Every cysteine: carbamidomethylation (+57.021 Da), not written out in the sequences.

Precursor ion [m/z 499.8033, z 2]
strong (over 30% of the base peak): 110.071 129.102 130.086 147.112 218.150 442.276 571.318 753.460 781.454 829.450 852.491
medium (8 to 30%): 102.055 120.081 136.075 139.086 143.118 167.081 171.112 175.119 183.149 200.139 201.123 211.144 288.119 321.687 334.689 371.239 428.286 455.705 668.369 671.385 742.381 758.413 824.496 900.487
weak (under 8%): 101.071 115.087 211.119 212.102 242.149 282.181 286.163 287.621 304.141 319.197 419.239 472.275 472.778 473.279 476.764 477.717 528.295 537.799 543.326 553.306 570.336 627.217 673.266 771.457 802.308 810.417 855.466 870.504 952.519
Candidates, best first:
1) ARTLEPLAK (99%)
Molecular formula: C44H79N13O13; Calculated mass: 997.5920 Da; Precursor error: +0.0 ppm; Share of listed intensity explained: 60%; Cleavages seen: 6 of 8; From protein: Protein CEBPZOS (CEBPZOS, A8MTT3); Location: 2-10; Precursor neutral mass: 997.592 Da; Order taken from the database: A1-R2, T3-L4
Identified fragments:
y1	147.112
y2	218.150
y4	428.286
y7	771.457
b4	442.276
b5	571.318
b5(2+)	286.163
b6	668.369
b6(2+)	334.689
b7	781.454
b8	852.491
y1-18	129.102
y1-17	130.086
y2-18	200.139
y2-17	201.123
b2-17	211.119
b5-18	553.306
a5	543.326
a7	753.460
a8	824.496
int(PL-28)	183.149
int(PL)	211.144
int(PLA)	282.181
int(RTL)	371.239
E immonium	102.055

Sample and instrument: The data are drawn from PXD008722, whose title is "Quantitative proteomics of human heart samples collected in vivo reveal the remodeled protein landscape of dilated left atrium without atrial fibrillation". Sample origin: Homo sapiens. Recorded for this sample: material: right atrium biopsy; clinical group: mitral valve regurgitation; fraction: 3. Protease for the digest: trypsin. Spectra were acquired by HCD fragmentation; the instrument was Q Exactive.